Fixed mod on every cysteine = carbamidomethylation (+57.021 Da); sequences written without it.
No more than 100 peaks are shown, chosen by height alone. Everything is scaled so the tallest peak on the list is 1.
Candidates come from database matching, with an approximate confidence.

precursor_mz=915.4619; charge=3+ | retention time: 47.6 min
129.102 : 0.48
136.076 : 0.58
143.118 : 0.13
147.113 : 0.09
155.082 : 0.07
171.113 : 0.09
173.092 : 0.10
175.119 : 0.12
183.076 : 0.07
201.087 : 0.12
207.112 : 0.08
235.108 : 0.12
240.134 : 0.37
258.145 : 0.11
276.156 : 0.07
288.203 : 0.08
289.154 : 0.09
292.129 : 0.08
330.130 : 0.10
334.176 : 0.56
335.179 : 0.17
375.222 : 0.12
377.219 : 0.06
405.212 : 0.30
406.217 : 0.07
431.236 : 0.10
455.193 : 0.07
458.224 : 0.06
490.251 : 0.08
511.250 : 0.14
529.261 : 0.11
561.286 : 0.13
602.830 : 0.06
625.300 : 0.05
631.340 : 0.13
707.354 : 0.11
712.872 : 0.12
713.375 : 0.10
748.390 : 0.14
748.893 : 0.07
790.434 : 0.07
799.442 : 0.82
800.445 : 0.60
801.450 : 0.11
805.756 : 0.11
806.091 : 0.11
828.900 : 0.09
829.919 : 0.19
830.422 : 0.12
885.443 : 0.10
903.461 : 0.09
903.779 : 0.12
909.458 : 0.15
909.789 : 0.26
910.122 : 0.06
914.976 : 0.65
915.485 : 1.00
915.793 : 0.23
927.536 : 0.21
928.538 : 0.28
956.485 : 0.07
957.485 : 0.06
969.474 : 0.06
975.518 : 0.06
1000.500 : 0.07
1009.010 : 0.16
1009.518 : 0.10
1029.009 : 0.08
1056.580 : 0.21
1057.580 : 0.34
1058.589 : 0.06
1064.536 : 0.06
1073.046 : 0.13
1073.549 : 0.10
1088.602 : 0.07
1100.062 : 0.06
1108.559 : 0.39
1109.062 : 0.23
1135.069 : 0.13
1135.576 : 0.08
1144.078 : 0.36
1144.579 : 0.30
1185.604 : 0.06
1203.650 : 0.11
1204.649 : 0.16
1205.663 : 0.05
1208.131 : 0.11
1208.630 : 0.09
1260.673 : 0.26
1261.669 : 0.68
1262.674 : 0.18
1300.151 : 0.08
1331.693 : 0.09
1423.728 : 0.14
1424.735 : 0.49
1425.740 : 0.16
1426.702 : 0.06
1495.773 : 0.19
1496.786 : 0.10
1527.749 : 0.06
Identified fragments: {"147.113": "y(1) +K", "276.156": "y(2) +E", "375.222": "y(3) +V", "490.251": "y(4) +D", "561.286": "y(5) +A", "790.434": "y(7) +TK", "431.236": "y(8)^2+ +A", "975.518": "y(9) +N", "1088.602": "y(10) +I", "1331.693": "y(12) +QD", "1009.010": "y(18)^2+", "1073.046": "y(19)^2+ +Q", "1108.559": "y(20)^2+ +A", "1144.078": "y(21)^2+ +A", "1208.131": "y(22)^2+ +K", "805.756": "y(22)^3+", "201.087": "b(2) +EA", "330.130": "b(3) +E", "458.224": "b(4) +K", "529.261": "b(5) +A", "1185.604": "b(11)", "707.354": "b(13)^2+ +LD", "828.900": "b(15)^2+ +QD", "885.443": "b(16)^2+ +I", "129.102": "y(1)-H2O", "258.145": "y(2)-H2O", "1000.500": "y(18)-NH3^2+", "1064.536": "y(19)-NH3^2+", "1100.062": "y(20)-NH3^2+", "1135.069": "y(21)-H2O^2+", "183.076": "b(2)-H2O", "511.250": "b(5)-H2O", "969.474": "b(18)-NH3^2+", "173.092": "a(2)", "909.458": "prec-H2O^3+", "806.091": "y(22)^3+ isotope", "909.789": "prec-H2O^3+ isotope", "910.122": "prec-H2O^3+ 2nd isotope", "1009.518": "y(18)^2+ isotope", "1073.549": "y(19)^2+ isotope", "1109.062": "y(20)^2+ isotope", "1135.576": "y(21)-H2O^2+ isotope", "1144.579": "y(21)^2+ isotope", "1208.630": "y(22)^2+ isotope"}
Best hit: EAEKAAQTAERLDQDINATKADVEK, probability 99%
Modifications: none
Formula: C113H190N34O45
Monoisotopic mass: 2743.3624 Da
Matched intensity: 33%
Cleavages seen: 17 of 24
Protein's organism: Homo sapiens
Neutral mass: 2743.364 Da
Residues whose order the peaks leave open: E1-A2, T8-R11, L12-D13, Q14-D15, T19-K20

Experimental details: Sample: Homo sapiens. Conditions of this sample: clinical group: histologically normal; time: fetal; material: ovary; extract: basic reversed-phase peptide fractionation; method: basic reversed-phase fractionation, LTQ Orbitrap Elite; fraction: 22. Proteolysis: trypsin. Tandem mass spectra were obtained by HCD.